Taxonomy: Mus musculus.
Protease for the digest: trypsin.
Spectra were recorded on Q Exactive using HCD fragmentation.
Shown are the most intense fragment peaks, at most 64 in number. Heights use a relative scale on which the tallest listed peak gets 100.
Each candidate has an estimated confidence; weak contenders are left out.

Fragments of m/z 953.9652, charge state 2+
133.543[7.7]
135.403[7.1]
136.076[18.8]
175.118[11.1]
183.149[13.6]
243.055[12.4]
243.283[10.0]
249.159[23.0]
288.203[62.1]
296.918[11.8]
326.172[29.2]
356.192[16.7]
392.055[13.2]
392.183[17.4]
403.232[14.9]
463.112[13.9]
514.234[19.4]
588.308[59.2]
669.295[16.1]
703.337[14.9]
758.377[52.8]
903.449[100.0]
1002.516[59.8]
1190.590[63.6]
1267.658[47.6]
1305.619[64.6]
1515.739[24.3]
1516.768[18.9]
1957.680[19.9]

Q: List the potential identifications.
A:
- LYDPLDGMVSIDGQDIR [firm, 99%]

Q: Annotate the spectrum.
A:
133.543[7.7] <?>
135.403[7.1] <?>
136.076[18.8] <Y immonium>
175.118[11.1] <y(1)>
183.149[13.6] <?>
243.055[12.4] <?>
243.283[10.0] <?>
249.159[23.0] <a(2)>
288.203[62.1] <y(2)>
296.918[11.8] <?>
326.172[29.2] <internal DPL>
356.192[16.7] <?>
392.055[13.2] <?>
392.183[17.4] <b(3)>
403.232[14.9] <y(3)>
463.112[13.9] <?>
514.234[19.4] <internal PLDGM>
588.308[59.2] <y(5)>
669.295[16.1] <?>
703.337[14.9] <y(6)>
758.377[52.8] <y(14)²⁺>
903.449[100.0] <y(8)>
1002.516[59.8] <y(9)>
1190.590[63.6] <y(11)>
1267.658[47.6] <?>
1305.619[64.6] <y(12)>
1515.739[24.3] <y(14)>
1516.768[18.9] <?>
1957.680[19.9] <?>

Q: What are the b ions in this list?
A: b3.

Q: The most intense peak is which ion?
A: m/z 903.449 corresponds to y(8), i.e. the last 8 residues (SIDGQDIR), charge 1+.

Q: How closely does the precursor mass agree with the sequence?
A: Calculation gives m/z 953.9644, hence an error of +0.8 ppm.

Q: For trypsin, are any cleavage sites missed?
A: Missed cleavages: none.